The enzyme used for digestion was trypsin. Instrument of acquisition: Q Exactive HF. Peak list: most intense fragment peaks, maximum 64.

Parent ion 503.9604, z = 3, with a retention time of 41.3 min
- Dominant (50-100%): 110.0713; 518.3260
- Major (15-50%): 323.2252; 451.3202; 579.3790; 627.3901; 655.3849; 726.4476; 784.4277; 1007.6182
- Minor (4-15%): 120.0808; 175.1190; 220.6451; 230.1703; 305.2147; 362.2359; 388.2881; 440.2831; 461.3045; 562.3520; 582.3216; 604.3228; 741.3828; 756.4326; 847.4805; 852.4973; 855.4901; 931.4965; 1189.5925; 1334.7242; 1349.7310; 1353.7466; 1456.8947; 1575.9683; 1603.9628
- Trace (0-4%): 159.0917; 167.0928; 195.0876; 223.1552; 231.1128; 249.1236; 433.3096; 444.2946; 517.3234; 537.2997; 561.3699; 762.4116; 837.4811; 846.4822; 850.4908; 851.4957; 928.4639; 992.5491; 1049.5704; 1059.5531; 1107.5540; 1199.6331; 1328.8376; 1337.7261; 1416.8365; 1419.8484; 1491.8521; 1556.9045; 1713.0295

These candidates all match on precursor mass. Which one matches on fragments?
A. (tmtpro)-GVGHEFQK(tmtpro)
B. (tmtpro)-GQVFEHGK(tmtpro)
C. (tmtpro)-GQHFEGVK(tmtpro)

The answer is A. How many b and y ions does each candidate match? 13 for A, 3 for B and 3 for C.

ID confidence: 99%
Matched peaks: 110.0713 imm. H, 120.0808 imm. F, 167.0928 int(GH-CO), 195.0876 int(GH), 305.2147 tag ion, 362.2359 b1, 433.3096 a2, 451.3202 y1, 461.3045 b2, 518.3260 b3, 561.3699 y2-H2O, 562.3520 y2-NH3, 579.3790 y2, 627.3901 a4, 655.3849 b4, 726.4476 y3, 756.4326 a5, 784.4277 b5, 837.4811 y4-H2O, 855.4901 y4, 931.4965 b6, 992.5491 y5, 1049.5704 y6, 1059.5531 b7